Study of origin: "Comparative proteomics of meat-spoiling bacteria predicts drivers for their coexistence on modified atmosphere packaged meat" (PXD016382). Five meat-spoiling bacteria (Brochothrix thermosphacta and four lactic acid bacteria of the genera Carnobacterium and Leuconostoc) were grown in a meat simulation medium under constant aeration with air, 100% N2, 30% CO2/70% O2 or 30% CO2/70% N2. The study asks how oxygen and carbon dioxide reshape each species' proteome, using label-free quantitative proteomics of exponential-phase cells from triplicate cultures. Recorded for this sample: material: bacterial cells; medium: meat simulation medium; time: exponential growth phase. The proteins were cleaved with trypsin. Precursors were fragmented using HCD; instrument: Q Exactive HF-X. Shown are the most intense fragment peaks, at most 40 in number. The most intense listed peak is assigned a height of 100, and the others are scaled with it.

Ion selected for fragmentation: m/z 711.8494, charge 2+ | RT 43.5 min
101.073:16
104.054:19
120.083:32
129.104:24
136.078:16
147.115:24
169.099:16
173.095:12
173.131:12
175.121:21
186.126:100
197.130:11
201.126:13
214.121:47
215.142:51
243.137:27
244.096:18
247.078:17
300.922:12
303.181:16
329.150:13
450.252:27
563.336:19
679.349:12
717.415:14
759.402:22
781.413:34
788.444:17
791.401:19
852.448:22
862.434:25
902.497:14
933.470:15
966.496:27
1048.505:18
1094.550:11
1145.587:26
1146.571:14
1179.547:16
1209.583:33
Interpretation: NVDQNAAM[+15.9949]IFQR
How sure: fairly confident, 90%
Modifications: oxidation on M8
Elemental formula: C59H95N19O20S
Calculated mass: 1421.6721 Da
Matched intensity: 57%
Bonds covered: 9 of 11
Neutral mass: 1421.684 Da
Order not shown by the fragments: N1-V2, A7-M8
What each peak is: immonium Q 101.073 | immonium M 104.054 | immonium F 120.083 | y1 175.121 | a2 186.126 | b2 214.121 | internal DQ 244.096 | y2 303.181 | b3 329.150 | y3 450.252 | y4 563.336 | y6-CH4SO 717.415 | y6 781.413 | y7 852.448 | y8-CH4SO 902.497 | y8 966.496 | y9 1094.550 | y10-CH4SO 1145.587 | y10 1209.583